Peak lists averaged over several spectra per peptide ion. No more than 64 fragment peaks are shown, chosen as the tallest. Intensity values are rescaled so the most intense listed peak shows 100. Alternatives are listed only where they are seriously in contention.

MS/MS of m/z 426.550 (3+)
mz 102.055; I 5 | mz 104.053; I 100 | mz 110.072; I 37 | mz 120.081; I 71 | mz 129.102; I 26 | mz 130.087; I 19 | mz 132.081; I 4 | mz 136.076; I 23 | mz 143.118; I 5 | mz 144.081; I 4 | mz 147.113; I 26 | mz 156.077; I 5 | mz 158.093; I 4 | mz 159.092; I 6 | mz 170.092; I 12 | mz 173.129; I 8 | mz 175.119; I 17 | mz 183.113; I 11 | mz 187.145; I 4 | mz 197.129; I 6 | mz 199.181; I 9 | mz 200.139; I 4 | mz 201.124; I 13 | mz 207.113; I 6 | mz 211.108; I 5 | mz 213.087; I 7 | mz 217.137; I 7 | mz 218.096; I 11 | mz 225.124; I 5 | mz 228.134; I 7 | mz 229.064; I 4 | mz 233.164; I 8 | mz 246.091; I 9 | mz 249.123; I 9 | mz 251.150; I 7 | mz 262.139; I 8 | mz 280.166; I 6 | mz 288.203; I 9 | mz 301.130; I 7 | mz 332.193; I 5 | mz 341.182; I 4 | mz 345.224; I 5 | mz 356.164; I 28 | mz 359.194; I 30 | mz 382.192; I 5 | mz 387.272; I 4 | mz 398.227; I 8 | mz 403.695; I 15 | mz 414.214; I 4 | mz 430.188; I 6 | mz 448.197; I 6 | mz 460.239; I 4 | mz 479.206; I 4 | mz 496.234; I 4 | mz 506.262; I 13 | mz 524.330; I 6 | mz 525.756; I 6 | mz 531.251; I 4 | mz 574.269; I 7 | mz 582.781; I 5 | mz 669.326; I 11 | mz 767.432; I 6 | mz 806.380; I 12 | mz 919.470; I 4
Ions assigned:
104.05: imm M
120.08: imm F
110.07: imm H
359.19: y(3)
129.10: y(1)-H2O
147.11: y(1)
136.08: imm Y
130.09: y(1)-NH3
403.70: y(6)^2+
506.26: y(4)
806.38: y(6)
218.10: int. NM-CO
669.33: y(5)
246.09: int. NM
262.14: y(2)
574.27: y(9)-NH3^2+
251.15: int. LH
228.13: b(2)
301.13: int. HY
213.09: int. PD
448.20: int. HYF
525.76: y(8)^2+
582.78: y(9)^2+
211.11: b(2)-NH3
382.19: int. MLH
496.23: int. NMLH
341.18: y(3)-H2O
200.14: a(2)
414.21: int. LHY
Proposed sequence: LNMLHYFPDK - very high
PTMs: none; Molecular formula: C60H88N14O15S; Monoisotopic mass: 1276.6274 Da; Intensity explained: 66%; Bonds covered: 8 of 9; Protein: 6-phosphogluconate phosphatase (yieH, P31467)

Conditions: In terms of species, the sample is from Escherichia coli. The fragments were produced by HCD.